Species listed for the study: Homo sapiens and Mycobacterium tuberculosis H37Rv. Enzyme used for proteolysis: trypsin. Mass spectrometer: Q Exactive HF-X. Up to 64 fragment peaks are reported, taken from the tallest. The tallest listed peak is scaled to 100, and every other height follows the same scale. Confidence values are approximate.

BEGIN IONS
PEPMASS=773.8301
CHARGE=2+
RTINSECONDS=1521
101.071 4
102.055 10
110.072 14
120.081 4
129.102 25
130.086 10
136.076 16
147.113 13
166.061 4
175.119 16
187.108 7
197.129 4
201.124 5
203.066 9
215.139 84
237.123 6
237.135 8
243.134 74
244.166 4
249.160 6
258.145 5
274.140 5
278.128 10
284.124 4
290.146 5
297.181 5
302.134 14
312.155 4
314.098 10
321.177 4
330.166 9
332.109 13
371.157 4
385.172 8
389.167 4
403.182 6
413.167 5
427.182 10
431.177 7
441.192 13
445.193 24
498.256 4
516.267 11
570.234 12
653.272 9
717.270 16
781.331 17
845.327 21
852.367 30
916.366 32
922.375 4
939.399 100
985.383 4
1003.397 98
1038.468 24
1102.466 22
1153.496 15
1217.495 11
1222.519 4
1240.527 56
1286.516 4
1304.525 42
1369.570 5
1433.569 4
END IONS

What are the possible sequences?
LESDVSAQM(+15.99)EYCR [firm, 99%]

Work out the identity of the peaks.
{"imm. Q": 101.071, "imm. E": 102.055, "imm. Y": 136.076, "y(1)": 175.119, "int. VS": 187.108, "int. SD": 203.066, "a(2)": 215.139, "b(2)": 243.134, "int. VSA": 258.145, "y(2)": 278.128, "int. SDV-H2O": 284.124, "int. SDV": 302.134, "b(3)-H2O": 312.155, "int. ESD-H2O": 314.098, "b(3)": 330.166, "int. ESD": 332.109, "int. SDVS": 389.167, "b(4)-H2O": 427.182, "int. ESDV": 431.177, "y(3)": 441.192, "b(4)": 445.193, "y(4)": 570.234, "y(5)-CH4SO": 653.272, "y(5)": 717.270, "y(6)-CH4SO": 781.331, "y(6)": 845.327, "y(7)-CH4SO": 852.367, "y(7)": 916.366, "y(8)-CH4SO": 939.399, "y(8)-H2O": 985.383, "y(8)": 1003.397, "y(9)-CH4SO": 1038.468, "y(9)": 1102.466, "y(10)-CH4SO": 1153.496, "y(10)": 1217.495, "y(11)-CH4SO": 1240.527, "y(11)-H2O": 1286.516, "y(11)": 1304.525, "y(12)-CH4SO": 1369.570, "y(12)": 1433.569}